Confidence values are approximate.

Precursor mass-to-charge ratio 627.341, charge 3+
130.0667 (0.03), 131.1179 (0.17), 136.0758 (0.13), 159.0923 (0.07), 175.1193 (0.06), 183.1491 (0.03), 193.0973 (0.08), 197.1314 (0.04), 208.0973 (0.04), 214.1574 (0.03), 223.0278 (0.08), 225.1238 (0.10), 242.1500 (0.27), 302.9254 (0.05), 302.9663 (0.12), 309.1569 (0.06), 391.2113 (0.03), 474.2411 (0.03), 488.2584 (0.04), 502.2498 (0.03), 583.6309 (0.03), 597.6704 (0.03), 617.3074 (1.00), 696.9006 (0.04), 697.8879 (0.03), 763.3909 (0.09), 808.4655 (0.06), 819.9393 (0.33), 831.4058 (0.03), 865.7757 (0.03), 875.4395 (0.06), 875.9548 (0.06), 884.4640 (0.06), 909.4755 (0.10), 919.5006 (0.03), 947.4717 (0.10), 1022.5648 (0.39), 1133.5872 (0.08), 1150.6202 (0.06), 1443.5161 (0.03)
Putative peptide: LQLNLRPVDVDPECLR
Reliability: 90%
Alternatives: none found
Molecular formula: C81H138N24O25S
Intensity explained: 51%
Backbone bonds with an ion: 6 of 15
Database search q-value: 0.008
From protein: Histone acetyltransferase KAT6A (KAT6A, Q92794)
Protein positions: 760-775
Stretches of unproven order: L1-Q2, N4-D9, V10-D11, P12-E13, C14-L15
Matched peaks: y1 = 175.1193; a2 = 214.1574; b2-NH3 = 225.1238; b2 = 242.1500; y5²⁺ = 309.1569; y3 = 391.2113; y4-H2O = 502.2498; y5 = 617.3074; y13²⁺ = 763.3909; y14²⁺ = 819.9393; y7 = 831.4058; y15-NH3²⁺ = 875.4395

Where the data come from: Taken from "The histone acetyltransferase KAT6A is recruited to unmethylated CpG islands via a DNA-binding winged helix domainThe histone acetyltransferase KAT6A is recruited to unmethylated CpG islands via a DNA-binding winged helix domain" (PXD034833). The sample was taken from Homo sapiens. The protease here was trypsin. How were the spectra acquired? On Q Exactive HF, using HCD.